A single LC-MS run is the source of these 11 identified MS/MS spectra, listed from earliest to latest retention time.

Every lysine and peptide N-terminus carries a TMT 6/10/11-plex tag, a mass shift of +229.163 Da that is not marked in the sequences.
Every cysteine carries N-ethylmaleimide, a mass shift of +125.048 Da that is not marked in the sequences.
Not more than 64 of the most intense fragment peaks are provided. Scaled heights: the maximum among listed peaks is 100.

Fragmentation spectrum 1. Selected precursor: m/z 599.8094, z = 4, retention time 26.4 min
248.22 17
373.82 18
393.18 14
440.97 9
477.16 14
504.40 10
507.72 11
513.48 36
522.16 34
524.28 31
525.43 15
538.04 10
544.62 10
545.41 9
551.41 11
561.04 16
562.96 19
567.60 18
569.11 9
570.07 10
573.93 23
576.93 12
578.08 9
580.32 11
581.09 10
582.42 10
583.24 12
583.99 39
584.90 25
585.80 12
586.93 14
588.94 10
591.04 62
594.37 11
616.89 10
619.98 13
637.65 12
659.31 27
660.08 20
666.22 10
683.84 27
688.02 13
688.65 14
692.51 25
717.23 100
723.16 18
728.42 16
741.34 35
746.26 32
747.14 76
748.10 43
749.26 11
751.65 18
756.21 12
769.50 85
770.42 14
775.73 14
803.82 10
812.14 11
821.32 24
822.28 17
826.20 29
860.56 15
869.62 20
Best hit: SPAAARPQDGWNGLSHEAFR
Confidence: very strong, 99%
Cleavages seen: 7 of 19
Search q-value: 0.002
Source protein: Stress-70 protein, mitochondrial (Hspa9, P38647)
Neutral mass: 2395.208 Da
Peaks accounted for:
mz,ion
769.50,b13++
591.04,b10++
741.34,b12++ or b19+++
522.16,y4
746.26,y6
826.20,b14++
683.84,b11++
659.31,y5
869.62,b15++
393.18,y3

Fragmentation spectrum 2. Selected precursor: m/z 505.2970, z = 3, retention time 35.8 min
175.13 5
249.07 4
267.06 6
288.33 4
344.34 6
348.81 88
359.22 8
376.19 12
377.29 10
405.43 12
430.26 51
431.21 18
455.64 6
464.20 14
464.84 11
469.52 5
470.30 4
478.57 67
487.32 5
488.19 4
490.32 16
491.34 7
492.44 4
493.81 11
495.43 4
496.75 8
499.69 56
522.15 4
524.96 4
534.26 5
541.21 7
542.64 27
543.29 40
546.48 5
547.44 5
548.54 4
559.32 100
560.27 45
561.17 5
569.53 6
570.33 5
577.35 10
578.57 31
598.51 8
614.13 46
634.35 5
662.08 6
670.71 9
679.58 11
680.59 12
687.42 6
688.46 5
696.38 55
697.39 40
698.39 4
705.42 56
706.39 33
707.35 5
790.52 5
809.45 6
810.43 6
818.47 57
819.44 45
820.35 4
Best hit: FLSQIHEAALR
Confidence: very strong, 99%
Cleavages seen: 9 of 10
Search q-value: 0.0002
Source protein: Myoferlin (Myof, Q69ZN7)
Neutral mass: 1512.869 Da
Peaks accounted for:
mz,ion
559.32,y5
348.81,y6++
478.57,b6++
818.47,b5
705.42,b4
696.38,y6
430.26,y4
614.13,b9++
560.27,y5 isotope
543.29,b7++
706.39,b4 isotope
578.57,b8++
431.21,y4 isotope
490.32,b2
405.43,y7++
577.35,b3
670.71,b10++
359.22,y3
491.34,b2 isotope
809.45,y7
687.42,b4-H2O
175.13,y1
288.33,y2

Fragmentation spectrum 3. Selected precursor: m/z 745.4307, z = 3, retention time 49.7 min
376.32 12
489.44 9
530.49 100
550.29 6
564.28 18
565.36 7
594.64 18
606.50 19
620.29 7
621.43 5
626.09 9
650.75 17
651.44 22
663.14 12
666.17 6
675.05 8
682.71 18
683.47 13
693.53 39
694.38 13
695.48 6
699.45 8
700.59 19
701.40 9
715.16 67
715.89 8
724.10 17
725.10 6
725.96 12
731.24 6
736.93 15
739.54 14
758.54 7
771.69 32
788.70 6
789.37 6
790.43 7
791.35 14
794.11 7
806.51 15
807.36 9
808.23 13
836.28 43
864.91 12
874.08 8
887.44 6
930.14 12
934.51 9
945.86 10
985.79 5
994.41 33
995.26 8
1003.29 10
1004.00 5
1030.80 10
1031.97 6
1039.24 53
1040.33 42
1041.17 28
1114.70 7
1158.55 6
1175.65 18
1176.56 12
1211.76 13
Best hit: DEKLDQLQLEGMK
Confidence: very strong, 99%
Cleavages seen: 9 of 12
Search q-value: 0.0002
Source protein: Calcium-independent phospholipase A2-gamma (Pnpla8, Q8K1N1)
Neutral mass: 2233.270 Da
Peaks accounted for:
mz,ion
530.49,b5++
715.16,b8++
836.28,b10++
693.53,y4
771.69,b9++
564.28,y3
594.64,b6++
1175.65,y8
650.75,b7++
806.51,y5
739.54,precursor-H2O+++
694.38,y4 isotope
376.32,y1
864.91,b11++
1176.56,y8 isotope
930.14,b12++
945.86,y12++
807.36,y5 isotope
934.51,y6
565.36,y3 isotope
789.37,y5-NH3

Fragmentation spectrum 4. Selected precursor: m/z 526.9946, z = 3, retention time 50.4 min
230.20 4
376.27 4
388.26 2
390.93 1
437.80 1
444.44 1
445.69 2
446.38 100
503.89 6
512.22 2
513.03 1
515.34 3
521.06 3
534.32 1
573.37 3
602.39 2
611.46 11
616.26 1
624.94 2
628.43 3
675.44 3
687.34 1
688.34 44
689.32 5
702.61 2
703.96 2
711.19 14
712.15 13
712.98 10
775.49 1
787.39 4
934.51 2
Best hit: TLEDVFLRK
Confidence: very strong, 99%
Cleavages seen: 6 of 8
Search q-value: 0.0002
Source protein: Small ribosomal subunit protein uS3m (Mrps24, Q9CQV5)
Neutral mass: 1577.962 Da
Peaks accounted for:
mz,ion
446.38,y5++
688.34,b4
503.89,y6++
689.32,b4 isotope
787.39,b5
376.27,y1
628.43,y3-NH3
573.37,b3
521.06,precursor-H2O+++
602.39,b8++
934.51,b6
624.94,y8++

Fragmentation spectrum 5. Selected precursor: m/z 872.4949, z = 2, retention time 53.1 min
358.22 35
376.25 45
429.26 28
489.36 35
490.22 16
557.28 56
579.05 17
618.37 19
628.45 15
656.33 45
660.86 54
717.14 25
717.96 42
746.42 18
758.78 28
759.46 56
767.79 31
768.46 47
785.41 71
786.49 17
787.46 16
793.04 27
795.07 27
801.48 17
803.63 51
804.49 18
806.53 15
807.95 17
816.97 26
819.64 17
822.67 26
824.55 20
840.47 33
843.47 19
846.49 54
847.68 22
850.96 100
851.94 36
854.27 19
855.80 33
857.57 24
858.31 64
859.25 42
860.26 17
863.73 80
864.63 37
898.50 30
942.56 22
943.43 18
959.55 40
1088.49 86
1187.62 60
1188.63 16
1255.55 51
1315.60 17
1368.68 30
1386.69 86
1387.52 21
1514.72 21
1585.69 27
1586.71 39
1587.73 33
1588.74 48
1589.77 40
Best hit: QAQVEICELK
Confidence: very strong, 99%
Cleavages seen: 9 of 9
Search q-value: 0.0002
Source protein: Golgb1 protein (Golgb1, B2RWW2)
Neutral mass: 1742.975 Da
Peaks accounted for:
mz,ion
1088.49,y6
1386.69,y9
863.73,precursor-H2O++
785.41,b5
1187.62,y7
557.28,b3
846.49,y4
1255.55,b8
376.25,y1
656.33,b4
959.55,y5
489.36,y2
358.22,b1
898.50,b6
1368.68,b9
429.26,b2
847.68,y4 isotope
942.56,y5-NH3
1387.52,y9 isotope
618.37,y3
1315.60,y8
786.49,b5 isotope
1188.63,y7 isotope
628.45,a4

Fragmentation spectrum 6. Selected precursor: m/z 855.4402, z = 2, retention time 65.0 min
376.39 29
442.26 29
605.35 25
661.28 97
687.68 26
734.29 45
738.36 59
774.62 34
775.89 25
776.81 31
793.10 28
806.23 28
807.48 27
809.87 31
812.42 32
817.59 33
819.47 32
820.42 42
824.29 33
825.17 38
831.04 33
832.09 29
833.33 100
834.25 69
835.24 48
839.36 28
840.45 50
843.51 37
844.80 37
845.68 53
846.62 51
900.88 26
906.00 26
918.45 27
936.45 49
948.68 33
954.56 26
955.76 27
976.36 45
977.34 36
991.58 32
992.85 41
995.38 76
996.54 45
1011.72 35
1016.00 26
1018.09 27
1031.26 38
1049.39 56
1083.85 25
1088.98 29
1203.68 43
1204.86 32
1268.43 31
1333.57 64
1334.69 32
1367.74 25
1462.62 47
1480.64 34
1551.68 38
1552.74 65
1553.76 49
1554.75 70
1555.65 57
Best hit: FCETTIGCK
Confidence: very strong, 99%
Cleavages seen: 6 of 8
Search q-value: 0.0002
Source protein: Glycerol-3-phosphate dehydrogenase [NAD(+)], cytoplasmic (Gpd1, P13707)
Neutral mass: 1708.866 Da
Peaks accounted for:
mz,ion
661.28,y3
1333.57,y8
1049.39,b6
936.45,b5
976.36,y6
734.29,b3
774.62,y4
1334.69,y8 isotope
376.39,y1
918.45,b5-H2O
605.35,b2

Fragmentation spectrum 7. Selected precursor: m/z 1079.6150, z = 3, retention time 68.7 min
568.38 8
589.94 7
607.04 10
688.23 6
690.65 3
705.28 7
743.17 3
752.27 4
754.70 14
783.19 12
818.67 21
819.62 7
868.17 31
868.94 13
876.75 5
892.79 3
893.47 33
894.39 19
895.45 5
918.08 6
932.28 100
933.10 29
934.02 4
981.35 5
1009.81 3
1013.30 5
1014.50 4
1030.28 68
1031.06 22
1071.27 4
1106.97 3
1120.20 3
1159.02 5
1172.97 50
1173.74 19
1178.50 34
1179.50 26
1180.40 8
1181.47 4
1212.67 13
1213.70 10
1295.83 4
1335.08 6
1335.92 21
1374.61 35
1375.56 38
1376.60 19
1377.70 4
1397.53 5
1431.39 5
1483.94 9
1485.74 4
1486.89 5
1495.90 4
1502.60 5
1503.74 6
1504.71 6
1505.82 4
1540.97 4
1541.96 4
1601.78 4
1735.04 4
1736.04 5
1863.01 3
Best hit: KAVQGGAAAPVVGAVQPVPGMPPMPQAPR
Confidence: strong, 90%
Cleavages seen: 9 of 28
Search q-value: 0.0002
Source protein: U1 small nuclear ribonucleoprotein A (Snrpa, Q62189)
Neutral mass: 3235.823 Da
Peaks accounted for:
mz,ion
932.28,b16++
1030.28,b18++
1172.97,b21++
1374.61,y13
1178.50,y11
893.47,y8
868.17,b15++
1179.50,y11 isotope
818.67,b14++
894.39,y8 isotope
754.70,b12++
1212.67,b9
783.19,b13++
607.04,b9++
1213.70,b9 isotope
568.38,y5
589.94,y11++
1503.74,y14 isotope
1502.60,y14
1736.04,b15 isotope
1601.78,y15
1735.04,b15
1863.01,b16

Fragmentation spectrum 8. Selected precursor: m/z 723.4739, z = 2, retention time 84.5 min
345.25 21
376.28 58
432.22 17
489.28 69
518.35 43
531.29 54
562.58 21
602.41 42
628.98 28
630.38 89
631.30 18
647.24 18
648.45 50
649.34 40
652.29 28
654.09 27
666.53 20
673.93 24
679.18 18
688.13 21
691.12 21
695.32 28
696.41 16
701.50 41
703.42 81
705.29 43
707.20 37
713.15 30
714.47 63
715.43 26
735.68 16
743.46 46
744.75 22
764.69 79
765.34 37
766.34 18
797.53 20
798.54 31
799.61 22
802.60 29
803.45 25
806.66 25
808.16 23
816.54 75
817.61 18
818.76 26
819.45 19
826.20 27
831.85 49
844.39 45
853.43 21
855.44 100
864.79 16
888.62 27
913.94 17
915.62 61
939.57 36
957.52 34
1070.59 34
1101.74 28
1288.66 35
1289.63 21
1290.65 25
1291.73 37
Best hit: DSVVLTLLK
Confidence: very strong, 99%
Cleavages seen: 8 of 8
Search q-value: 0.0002
Source protein: Centromere/kinetochore protein zw10 homolog (Zw10, O54692)
Neutral mass: 1444.933 Da
Peaks accounted for:
mz,ion
630.38,b4
703.42,y4
816.54,y5
489.28,y2
714.47,precursor-H2O++
915.62,y6
376.28,y1
531.29,b3
743.46,b5
844.39,b6
602.41,y3
939.57,b7-H2O
957.52,b7
1070.59,b8
1101.74,y8
345.25,b1
631.30,b4 isotope
817.61,y5 isotope
432.22,b2

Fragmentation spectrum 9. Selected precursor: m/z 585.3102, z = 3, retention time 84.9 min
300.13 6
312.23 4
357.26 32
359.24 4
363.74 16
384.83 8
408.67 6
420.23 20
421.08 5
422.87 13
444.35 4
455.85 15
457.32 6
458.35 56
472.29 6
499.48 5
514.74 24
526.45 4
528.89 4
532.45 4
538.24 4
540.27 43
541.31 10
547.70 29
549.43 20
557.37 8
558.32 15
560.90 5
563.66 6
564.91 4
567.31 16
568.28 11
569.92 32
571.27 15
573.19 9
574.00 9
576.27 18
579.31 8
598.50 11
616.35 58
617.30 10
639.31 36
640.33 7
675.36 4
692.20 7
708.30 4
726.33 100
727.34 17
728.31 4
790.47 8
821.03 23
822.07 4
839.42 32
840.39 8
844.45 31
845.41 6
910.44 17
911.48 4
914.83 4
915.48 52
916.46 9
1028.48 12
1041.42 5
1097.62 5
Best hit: WSLPMALSVCHR
Confidence: very strong, 99%
Cleavages seen: 9 of 11
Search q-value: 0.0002
Source protein: Succinate dehydrogenase cytochrome b560 subunit, mitochondrial (Sdhc, Q9CZB0)
Neutral mass: 1752.909 Da
Peaks accounted for:
mz,ion
726.33,y5
616.35,b3
458.35,b6++
915.48,b6
540.27,y3
639.31,y4
357.26,b4++
839.42,y6
569.92,y9++
844.45,b5
514.74,b7++
420.23,y6++
549.43,b8-H2O++
910.44,y7
727.34,y5 isotope
363.74,y5++
455.85,y7++
558.32,b8++
422.87,b5++
1028.48,b7
617.30,b3 isotope
541.31,y3 isotope
916.46,b6 isotope
790.47,b11++
840.39,y6 isotope
640.33,y4 isotope
845.41,b5 isotope
1097.62,b8-H2O
1041.42,y8
708.30,y5-H2O
911.48,y7 isotope
312.23,y2

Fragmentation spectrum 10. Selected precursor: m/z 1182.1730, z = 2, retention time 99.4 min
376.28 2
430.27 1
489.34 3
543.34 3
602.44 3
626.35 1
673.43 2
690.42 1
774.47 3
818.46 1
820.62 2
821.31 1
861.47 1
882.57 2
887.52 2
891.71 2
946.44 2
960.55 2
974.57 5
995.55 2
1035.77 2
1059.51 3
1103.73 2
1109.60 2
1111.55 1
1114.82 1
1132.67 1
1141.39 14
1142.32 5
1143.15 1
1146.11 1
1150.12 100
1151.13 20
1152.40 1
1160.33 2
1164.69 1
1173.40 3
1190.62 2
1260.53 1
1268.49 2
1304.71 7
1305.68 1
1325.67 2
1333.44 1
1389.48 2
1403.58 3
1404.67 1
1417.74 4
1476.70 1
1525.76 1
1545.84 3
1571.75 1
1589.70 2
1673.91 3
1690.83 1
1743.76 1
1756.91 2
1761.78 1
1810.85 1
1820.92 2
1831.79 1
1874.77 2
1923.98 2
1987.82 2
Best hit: EALM(ox)QQLNSESLTALLK
Confidence: very strong, 99%
Cleavages seen: 14 of 16
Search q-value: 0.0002
Source protein: Peroxisomal biogenesis factor 3 (Pex3, Q9QXY9)
Neutral mass: 2362.331 Da
Peaks accounted for:
mz,ion
1304.71,y10
974.57,y7
1417.74,y11
1059.51,b7
774.47,y5
489.34,y2
602.44,y3
543.34,b3
1545.84,y12
1673.91,y13
946.44,b6
1190.62,y9
673.43,y4
376.28,y1
1103.73,y8
887.52,y6
1305.68,y10 isotope
1476.70,b11
1690.83,b13
1571.75,b12-H2O

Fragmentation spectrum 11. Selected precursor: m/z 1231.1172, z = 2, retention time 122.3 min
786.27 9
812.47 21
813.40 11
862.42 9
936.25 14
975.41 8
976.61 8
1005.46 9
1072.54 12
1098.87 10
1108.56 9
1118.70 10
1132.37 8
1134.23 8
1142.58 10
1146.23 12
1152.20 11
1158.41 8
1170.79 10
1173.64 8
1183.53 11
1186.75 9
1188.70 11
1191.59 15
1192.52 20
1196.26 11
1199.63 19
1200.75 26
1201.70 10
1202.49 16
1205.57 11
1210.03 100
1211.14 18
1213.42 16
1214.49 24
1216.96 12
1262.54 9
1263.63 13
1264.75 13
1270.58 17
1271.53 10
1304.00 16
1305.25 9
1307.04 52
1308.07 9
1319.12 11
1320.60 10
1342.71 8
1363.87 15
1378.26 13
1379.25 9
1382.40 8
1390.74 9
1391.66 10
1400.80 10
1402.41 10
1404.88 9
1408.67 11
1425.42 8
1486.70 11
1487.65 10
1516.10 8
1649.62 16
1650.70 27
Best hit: LGSFCLSEAGAGSDSFAMK
Confidence: strong, 90%
Cleavages seen: 7 of 18
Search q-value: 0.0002
Source protein: Short/branched chain specific acyl-CoA dehydrogenase, mitochondrial (Acadsb, Q9DBL1)
Neutral mass: 2460.220 Da
Peaks accounted for:
mz,ion
812.47,y5
1199.63,y10
1270.58,y11
1191.59,b8
813.40,y5 isotope
1486.70,y13
1487.65,y13 isotope
1391.66,b11 isotope
1142.58,y9
1271.53,y11 isotope
1262.54,b9
1390.74,b11
862.42,b5
975.41,b6
1173.64,b8-H2O

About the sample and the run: Sample source (organism): Mus musculus. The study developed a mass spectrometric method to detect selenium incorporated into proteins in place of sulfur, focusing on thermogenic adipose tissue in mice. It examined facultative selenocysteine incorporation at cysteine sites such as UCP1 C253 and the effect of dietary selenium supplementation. Protein cleavage by trypsin. Acquisition details: instrument LTQ Orbitrap Velos, fragmentation CID. Low-resolution MS/MS; allow 0.5 m/z on fragment masses.